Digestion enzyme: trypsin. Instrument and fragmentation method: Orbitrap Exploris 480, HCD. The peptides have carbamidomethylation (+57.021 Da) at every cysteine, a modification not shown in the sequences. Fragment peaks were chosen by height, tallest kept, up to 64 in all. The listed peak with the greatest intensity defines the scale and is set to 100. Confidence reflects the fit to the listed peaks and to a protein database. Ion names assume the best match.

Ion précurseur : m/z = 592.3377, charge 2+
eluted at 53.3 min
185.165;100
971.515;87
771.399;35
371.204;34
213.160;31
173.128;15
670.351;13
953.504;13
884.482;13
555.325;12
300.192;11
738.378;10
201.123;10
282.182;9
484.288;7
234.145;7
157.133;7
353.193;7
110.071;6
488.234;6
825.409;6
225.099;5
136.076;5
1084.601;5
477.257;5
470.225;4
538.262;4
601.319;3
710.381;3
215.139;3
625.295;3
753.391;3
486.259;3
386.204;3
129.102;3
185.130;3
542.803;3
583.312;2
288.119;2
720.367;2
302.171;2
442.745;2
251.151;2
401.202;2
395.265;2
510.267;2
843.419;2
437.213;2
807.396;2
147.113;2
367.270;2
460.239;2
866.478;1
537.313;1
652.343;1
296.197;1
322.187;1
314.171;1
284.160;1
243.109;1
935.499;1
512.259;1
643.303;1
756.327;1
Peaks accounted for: {"185.165": "a2+", "971.515": "y9+", "771.399": "y7+", "371.204": "y3+", "213.160": "b2+", "173.128": "int. IS-CO", "670.351": "y6+", "953.504": "y9-H2O+", "884.482": "y8+", "555.325": "y5+", "300.192": "b3+", "201.123": "int. IS", "282.182": "b3-H2O+", "484.288": "y4+", "234.145": "y2+", "157.133": "int. AI-CO", "353.193": "y3-H2O+", "110.071": "imm(H)", "225.099": "int. HS", "1084.601": "y10+", "477.257": "y9-H2O++", "215.139": "int. LT", "753.391": "y7-H2O+", "486.259": "y9++", "386.204": "y7++", "129.102": "y1-H2O+", "185.130": "int. AI", "542.803": "y10++", "288.119": "int. TDA", "302.171": "int. SLT", "442.745": "y8++", "251.151": "int. IH", "401.202": "int. LTDA", "395.265": "b4-H2O+", "437.213": "int. DAIH", "147.113": "y1+", "866.478": "y8-H2O+", "537.313": "y5-H2O+", "652.343": "y6-H2O+", "322.187": "int. AIH", "284.160": "int. SLT-H2O"}
Possible sequences:
  VISLTDAIHSK 99%
Chemical formula: C52H90N14O17